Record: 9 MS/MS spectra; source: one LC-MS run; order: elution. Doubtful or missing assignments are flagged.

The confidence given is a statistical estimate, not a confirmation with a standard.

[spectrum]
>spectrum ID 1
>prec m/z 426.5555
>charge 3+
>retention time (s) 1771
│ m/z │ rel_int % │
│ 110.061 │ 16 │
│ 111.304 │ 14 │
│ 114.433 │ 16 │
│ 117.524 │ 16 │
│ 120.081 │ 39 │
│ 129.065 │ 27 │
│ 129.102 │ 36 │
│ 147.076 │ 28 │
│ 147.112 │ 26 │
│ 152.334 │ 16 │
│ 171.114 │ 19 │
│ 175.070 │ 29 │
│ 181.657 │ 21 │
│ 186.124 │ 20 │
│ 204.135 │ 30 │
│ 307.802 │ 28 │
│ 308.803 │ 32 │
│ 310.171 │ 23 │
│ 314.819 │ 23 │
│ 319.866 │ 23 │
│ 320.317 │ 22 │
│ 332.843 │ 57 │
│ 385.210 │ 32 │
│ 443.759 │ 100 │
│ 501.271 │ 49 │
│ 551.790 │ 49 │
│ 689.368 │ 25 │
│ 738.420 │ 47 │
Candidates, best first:
  SSTDGRPLSTAGK via the M+1 peak (90%)
Theoretical neutral mass: 1275.6419 Da
Share of listed intensity explained: 42%
Bond coverage: 5 of 12
Peak labels: 129.102 (y1-H2O), 147.076 (a2), 147.112 (y1), 175.070 (b2), 186.124 (y2-H2O), 204.135 (y2), 443.759 (y9++), 501.271 (y10++), 551.790 (y11++)

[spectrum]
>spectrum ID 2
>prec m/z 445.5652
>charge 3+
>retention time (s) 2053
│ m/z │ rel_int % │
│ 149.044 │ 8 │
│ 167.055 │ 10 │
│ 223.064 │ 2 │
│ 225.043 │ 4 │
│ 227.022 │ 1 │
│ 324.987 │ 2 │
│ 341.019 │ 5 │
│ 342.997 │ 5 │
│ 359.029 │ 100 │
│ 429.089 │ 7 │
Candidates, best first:
  KKWNSEETSPK via the M+1 peak (35%)
Peak labels: nothing assigned

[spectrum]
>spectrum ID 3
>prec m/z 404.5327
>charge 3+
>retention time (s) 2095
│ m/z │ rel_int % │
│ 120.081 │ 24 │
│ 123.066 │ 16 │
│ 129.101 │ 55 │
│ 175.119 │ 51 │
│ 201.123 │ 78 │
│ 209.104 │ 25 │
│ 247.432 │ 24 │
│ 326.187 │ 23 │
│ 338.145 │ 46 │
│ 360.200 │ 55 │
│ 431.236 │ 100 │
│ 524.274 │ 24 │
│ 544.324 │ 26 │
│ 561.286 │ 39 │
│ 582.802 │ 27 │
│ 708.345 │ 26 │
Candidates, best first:
  AHEAEELANAR via the M+1 peak (99%)
Theoretical neutral mass: 1209.5738 Da
Share of listed intensity explained: 48%
Bond coverage: 6 of 10
Peak labels: 175.119 (y1), 209.104 (b2), 338.145 (b3), 360.200 (y3), 431.236 (y4), 544.324 (y5)

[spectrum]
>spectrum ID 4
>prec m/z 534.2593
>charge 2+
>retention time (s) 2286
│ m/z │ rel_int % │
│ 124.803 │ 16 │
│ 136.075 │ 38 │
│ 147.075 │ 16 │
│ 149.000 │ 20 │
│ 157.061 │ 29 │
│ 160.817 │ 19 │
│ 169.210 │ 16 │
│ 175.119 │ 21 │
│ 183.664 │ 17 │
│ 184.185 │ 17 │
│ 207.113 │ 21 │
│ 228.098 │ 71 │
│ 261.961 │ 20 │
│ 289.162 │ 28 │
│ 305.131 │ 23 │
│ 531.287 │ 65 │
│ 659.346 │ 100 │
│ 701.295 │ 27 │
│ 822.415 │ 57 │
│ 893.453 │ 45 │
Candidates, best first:
  SSAYQIEGGR (99%)
Theoretical neutral mass: 1066.5043 Da
Share of listed intensity explained: 70%
Bond coverage: 6 of 9
Peak labels: 136.075 (immonium Y), 147.075 (a2), 157.061 (b2-H2O), 175.119 (y1), 228.098 (b3-H2O), 289.162 (y3), 531.287 (y5), 659.346 (y6), 822.415 (y7), 893.453 (y8)

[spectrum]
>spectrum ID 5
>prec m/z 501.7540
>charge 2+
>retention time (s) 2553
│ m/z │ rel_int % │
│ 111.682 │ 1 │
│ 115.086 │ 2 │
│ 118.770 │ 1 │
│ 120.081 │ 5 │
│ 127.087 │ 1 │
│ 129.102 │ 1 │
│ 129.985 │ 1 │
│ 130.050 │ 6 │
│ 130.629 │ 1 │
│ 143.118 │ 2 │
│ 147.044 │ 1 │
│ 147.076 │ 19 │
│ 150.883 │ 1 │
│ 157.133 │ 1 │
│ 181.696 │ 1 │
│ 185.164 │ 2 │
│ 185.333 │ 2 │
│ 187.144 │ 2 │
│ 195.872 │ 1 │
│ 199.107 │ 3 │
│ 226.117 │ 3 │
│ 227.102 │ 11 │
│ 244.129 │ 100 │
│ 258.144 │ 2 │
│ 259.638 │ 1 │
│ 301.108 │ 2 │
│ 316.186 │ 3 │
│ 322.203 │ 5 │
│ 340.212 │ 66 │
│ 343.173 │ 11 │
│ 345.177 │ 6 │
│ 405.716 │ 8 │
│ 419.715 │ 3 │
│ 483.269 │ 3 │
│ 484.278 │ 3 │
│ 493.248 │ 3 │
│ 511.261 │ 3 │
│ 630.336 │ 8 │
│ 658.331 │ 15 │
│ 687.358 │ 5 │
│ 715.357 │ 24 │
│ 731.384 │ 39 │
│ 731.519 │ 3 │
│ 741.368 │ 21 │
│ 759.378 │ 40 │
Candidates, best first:
  GERPAFTPQ (99%)
Theoretical neutral mass: 1001.4930 Da
Share of listed intensity explained: 67%
Bond coverage: 5 of 8
Peak labels: 120.081 (immonium F), 130.050 (y1-NH3), 147.076 (y1), 199.107 (internal TP), 226.117 (y2-H2O), 227.102 (y2-NH3), 244.129 (y2), 343.173 (b3), 345.177 (y3), 419.715 (b8-H2O++), 483.269 (a5), 511.261 (b5), 630.336 (a6), 658.331 (b6), 731.384 (a7), 741.368 (b7-H2O), 759.378 (b7)

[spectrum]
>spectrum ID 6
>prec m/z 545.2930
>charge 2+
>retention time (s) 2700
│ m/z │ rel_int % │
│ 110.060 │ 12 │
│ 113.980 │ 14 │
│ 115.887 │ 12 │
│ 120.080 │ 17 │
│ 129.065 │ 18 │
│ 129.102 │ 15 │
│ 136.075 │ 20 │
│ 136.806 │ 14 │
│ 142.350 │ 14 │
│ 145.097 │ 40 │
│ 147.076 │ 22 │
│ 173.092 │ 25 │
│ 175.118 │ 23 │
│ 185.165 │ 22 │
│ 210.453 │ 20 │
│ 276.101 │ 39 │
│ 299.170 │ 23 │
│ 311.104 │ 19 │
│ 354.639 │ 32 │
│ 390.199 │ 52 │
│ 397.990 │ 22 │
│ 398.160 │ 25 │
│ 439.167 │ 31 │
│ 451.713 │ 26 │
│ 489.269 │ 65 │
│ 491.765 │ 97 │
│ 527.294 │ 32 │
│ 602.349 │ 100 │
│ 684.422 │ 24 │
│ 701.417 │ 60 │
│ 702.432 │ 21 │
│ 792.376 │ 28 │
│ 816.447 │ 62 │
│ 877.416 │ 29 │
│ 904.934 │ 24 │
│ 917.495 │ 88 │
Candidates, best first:
  ATTDVLVNEK (99%)
Theoretical neutral mass: 1088.5714 Da
Share of listed intensity explained: 43%
Bond coverage: 6 of 9
Peak labels: 129.102 (y1-H2O), 145.097 (a2), 173.092 (b2), 390.199 (y3), 489.269 (y4), 602.349 (y5), 701.417 (y6), 816.447 (y7), 917.495 (y8)

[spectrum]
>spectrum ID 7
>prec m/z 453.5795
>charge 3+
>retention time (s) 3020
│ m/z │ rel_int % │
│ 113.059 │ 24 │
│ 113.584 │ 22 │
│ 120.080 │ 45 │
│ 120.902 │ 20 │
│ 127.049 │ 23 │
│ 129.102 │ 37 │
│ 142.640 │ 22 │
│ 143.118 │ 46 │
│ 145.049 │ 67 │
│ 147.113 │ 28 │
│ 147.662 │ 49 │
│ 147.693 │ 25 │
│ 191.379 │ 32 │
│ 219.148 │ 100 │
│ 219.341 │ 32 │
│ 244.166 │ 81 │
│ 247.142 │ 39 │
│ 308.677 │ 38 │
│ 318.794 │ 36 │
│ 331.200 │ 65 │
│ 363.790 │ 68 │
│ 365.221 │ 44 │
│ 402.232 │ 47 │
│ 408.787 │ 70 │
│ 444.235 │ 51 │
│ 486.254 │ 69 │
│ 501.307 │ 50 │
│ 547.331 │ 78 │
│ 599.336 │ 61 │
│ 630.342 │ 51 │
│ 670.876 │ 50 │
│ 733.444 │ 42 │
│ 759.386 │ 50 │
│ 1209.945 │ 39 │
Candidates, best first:
  KEEVIEEVASPK via the M+1 peak (99%)
Theoretical neutral mass: 1356.7137 Da
Share of listed intensity explained: 34%
Bond coverage: 8 of 11
Peak labels: 129.102 (y1-H2O), 147.113 (y1), 244.166 (y2), 331.200 (y3), 402.232 (y4), 486.254 (b4), 501.307 (y5), 599.336 (b5), 630.342 (y6), 759.386 (y7)

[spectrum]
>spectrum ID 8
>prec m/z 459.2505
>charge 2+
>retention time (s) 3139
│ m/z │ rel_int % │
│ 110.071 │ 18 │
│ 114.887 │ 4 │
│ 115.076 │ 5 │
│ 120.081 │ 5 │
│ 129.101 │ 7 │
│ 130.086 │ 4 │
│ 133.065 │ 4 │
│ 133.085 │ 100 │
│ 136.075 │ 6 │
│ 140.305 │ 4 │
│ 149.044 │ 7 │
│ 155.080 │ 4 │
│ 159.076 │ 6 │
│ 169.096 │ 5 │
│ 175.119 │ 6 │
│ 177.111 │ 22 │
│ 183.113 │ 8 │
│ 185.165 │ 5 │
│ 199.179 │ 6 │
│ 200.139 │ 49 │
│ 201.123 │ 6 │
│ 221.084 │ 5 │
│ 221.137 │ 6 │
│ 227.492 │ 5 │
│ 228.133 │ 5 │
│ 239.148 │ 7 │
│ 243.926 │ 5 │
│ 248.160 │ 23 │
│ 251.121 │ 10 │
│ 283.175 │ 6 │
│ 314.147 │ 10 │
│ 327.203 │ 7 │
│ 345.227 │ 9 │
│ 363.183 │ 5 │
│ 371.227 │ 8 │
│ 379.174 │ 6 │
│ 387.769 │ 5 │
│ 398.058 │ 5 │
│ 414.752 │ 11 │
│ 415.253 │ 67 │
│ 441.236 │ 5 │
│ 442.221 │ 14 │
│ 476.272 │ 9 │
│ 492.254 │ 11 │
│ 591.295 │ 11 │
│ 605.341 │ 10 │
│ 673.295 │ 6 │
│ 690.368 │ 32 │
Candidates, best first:
  NIVDLDTK (98%)
Theoretical neutral mass: 916.4866 Da
Share of listed intensity explained: 29%
Bond coverage: 5 of 7
Species: Arabidopsis thaliana
Peak labels: 129.101 (y1-H2O), 130.086 (y1-NH3), 200.139 (a2), 228.133 (b2), 248.160 (y2), 327.203 (b3), 363.183 (y3), 442.221 (b4), 476.272 (y4), 591.295 (y5), 690.368 (y6)

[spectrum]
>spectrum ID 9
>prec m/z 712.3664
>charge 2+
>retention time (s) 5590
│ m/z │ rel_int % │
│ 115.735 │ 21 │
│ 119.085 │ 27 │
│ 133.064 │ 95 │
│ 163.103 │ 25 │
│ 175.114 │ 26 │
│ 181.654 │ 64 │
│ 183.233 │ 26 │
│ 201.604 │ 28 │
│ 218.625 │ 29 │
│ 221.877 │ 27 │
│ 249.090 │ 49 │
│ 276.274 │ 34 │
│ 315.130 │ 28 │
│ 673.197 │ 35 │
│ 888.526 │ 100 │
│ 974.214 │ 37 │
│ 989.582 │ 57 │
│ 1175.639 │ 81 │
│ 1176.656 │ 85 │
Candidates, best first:
  TM[+15.9949]GETPVQYLLR (90%)
Theoretical neutral mass: 1422.7177 Da
Share of listed intensity explained: 33%
Bond coverage: 3 of 11
Peak labels: 249.090 (b2), 888.526 (y7), 989.582 (y8), 1175.639 (y10)

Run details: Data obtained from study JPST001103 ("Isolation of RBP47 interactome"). The sample analysed here came from Arabidopsis thaliana. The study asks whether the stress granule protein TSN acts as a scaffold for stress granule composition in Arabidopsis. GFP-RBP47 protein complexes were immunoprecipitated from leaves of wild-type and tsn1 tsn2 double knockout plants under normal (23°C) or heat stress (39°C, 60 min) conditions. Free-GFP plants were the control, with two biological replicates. The sample: material: leaf; extract: anti-GFP immunoprecipitate, on-bead tryptic digest. The peptides result from digestion with trypsin. Acquired on LTQ Orbitrap.